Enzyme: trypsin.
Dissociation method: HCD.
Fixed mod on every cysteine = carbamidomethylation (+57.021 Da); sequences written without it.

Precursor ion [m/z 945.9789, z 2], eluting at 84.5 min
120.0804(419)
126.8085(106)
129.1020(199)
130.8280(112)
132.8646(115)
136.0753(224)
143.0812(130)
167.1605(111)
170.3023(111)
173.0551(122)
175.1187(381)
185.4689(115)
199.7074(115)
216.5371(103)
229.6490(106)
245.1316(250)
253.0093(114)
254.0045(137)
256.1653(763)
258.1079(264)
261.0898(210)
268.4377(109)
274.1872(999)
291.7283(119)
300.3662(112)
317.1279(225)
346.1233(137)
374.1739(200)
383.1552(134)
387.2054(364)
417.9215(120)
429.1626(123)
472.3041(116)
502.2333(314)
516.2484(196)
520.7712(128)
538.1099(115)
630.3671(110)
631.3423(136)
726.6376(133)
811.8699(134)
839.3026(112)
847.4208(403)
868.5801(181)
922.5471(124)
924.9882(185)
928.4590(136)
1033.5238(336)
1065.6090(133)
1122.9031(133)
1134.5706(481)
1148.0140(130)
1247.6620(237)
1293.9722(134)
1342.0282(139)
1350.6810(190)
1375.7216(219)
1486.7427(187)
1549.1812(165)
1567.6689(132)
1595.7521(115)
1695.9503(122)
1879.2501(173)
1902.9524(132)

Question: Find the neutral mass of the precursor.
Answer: It comes to 1889.943 Da, via (m/z − 1.00728) × 2.

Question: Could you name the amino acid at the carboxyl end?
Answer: The residue is arginine (R).

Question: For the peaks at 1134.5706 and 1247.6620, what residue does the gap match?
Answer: The separation is 113.0914, consistent with leucine or isoleucine (L/I) at residue mass 113.0841.

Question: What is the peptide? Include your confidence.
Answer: (+43.01)-VLMEQLTSVSEELDVR
Estimated confidence: 0.99

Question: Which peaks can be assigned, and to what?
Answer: 175.1187 -> y1+; 274.1872 -> y2+; 631.3423 -> y5+; 847.4208 -> y7+; 1033.5238 -> y9+; 1134.5706 -> y10+; 1247.6620 -> y11+; 1375.7216 -> y12+; 143.0812 -> b1+; 256.1653 -> b2+; 387.2054 -> b3+; 516.2484 -> b4+; 1486.7427 -> y13-H2O+; 928.4590 -> b8-NH3+; 346.1233 -> internal SEE; 374.1739 -> internal LME; 502.2333 -> internal LMEQ